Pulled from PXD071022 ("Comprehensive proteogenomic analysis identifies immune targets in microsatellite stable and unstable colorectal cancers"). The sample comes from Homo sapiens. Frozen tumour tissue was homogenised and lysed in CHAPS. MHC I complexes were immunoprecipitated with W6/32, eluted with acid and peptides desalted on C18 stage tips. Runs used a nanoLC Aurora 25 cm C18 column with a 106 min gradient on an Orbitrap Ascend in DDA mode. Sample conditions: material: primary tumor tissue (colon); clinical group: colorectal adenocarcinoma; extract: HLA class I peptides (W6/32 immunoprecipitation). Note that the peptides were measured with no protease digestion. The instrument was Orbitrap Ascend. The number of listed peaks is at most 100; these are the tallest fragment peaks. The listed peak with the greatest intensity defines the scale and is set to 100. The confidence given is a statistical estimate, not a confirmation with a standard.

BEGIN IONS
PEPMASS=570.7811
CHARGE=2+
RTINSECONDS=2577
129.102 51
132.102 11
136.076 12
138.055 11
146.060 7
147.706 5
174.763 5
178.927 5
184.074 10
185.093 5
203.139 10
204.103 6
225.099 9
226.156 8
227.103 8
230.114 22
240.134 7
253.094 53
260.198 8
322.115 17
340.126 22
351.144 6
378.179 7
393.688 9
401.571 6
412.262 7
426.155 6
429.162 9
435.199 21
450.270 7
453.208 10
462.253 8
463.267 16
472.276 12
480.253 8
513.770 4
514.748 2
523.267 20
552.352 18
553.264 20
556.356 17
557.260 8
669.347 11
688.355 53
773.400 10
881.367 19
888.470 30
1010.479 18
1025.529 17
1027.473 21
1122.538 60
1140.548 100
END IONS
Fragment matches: 132.102 is y1 | 225.099 is a2 | 253.094 is b2 | 260.198 is y2 | 322.115 is b3-H2O | 340.126 is b3 | 429.162 is internal PESD | 435.199 is b4-H2O | 453.208 is b4 | 462.253 is y4 | 557.260 is internal PESDK | 688.355 is y6 | 881.367 is b8 | 888.470 is y8 | 1025.529 is y9 | 1140.548 is precursor
Proposed peptide: DHSLPESDKI
Probability: 99%
Runners-up: nothing close
Formula: C48H77N13O19
Precursor error: +1.6 ppm
Cleavages seen: 7 of 9
Protein: Testis-specific Y-encoded-like protein 1 (TSPYL1, Q9H0U9)
Organism: Homo sapiens
Precursor neutral mass: 1139.548 Da